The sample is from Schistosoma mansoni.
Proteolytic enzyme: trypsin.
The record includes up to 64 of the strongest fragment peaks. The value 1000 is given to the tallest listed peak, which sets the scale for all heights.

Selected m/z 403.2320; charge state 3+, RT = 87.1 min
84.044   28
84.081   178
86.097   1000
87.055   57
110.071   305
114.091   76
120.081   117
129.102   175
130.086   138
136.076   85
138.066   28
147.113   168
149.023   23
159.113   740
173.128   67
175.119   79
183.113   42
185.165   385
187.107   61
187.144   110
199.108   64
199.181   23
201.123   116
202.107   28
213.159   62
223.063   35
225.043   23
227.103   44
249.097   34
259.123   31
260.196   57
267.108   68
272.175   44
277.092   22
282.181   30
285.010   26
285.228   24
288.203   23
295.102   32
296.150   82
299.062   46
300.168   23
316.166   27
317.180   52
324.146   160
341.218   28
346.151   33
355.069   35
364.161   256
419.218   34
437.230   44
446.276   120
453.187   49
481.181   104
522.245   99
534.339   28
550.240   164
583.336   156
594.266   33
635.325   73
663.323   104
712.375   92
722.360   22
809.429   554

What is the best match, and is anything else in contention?
VLSVPEHWLK (near certain)

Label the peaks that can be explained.
Imm-E-H2O at 84.044 | Imm-K-NH3 at 84.081 | Imm-L/I at 86.097 | Imm-H at 110.071 | y1-H2O at 129.102 | y1-NH3 at 130.086 | y1 at 147.113 | int(SV-CO) at 159.113 | int(LS-CO) at 173.128 | int(LS-H2O) at 183.113 | a2 at 185.165 | int(SV) at 187.107 | int(PE-CO) at 199.108 | int(LS) at 201.123 | b2 at 213.159 | int(PE) at 227.103 | int(EH-H2O) at 249.097 | y2 at 260.196 | int(EH) at 267.108 | int(WL-CO) at 272.175 | b3-H2O at 282.181 | int(HW-CO) at 296.150 | int(WL) at 300.168 | int(HW) at 324.146 | int(PEH-H2O) at 346.151 | int(PEH) at 364.161 | int(HWL) at 437.230 | y3 at 446.276 | int(EHW) at 453.187 | int(PEHW) at 550.240 | y4 at 583.336 | int(PEHWL) at 663.323 | y5 at 712.375 | y6 at 809.429

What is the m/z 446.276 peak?
The ion at m/z 446.276 is y3, corresponding to the last 3 residues (WLK), charge 1+.

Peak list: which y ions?
y1, y2, y3, y4, y5 and y6.

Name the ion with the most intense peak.
The signal at m/z 86.097 corresponds to Imm-L/I, namely the immonium ion of leucine or isoleucine.